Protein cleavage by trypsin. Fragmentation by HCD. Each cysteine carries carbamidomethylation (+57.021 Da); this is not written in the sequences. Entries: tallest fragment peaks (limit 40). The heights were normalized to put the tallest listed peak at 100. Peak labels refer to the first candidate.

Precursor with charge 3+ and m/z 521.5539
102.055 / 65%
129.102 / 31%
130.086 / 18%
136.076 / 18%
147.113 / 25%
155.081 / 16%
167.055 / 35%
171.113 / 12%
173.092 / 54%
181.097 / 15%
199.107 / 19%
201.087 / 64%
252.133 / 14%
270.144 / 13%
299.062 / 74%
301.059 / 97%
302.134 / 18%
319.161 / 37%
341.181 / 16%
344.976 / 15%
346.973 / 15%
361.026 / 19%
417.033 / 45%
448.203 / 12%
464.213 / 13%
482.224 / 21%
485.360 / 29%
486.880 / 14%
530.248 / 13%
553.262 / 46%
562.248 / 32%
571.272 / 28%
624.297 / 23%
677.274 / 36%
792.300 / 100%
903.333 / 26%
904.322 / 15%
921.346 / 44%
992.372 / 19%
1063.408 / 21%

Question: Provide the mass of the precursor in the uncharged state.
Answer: By the relation M = (m/z − 1.00728) × 3, M is 1561.640 Da.

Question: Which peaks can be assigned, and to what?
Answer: {"147.113": "y1 +K", "319.161": "y3 +GD", "448.203": "y4 +E", "562.248": "y5 +N", "677.274": "y6 +D", "792.300": "y7 +D", "921.346": "y8 +E", "992.372": "y9 +A", "1063.408": "y10 +A", "201.087": "b2 +AE", "302.134": "b3 +T", "571.272": "b6 +PTA", "129.102": "y1-H2O", "130.086": "y1-NH3", "903.333": "y8-H2O", "904.322": "y8-NH3", "482.224": "b5-H2O", "553.262": "b6-H2O", "624.297": "b7-H2O", "173.092": "a2", "171.113": "internal TP-CO", "181.097": "internal TP-H2O", "199.107": "internal TP", "252.133": "internal PTA-H2O", "270.144": "internal PTA", "341.181": "internal PTAA", "102.055": "immonium E"}

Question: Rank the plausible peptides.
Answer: AETPTAAEDDNEGDK [high]

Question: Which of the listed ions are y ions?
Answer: y1, y3, y4, y5, y6, y7, y8, y9 and y10.

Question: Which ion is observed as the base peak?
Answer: It is y7 at m/z 792.300: the last 7 residues (DDNEGDK), charge 1+.

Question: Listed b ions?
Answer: b2, b3 and b6.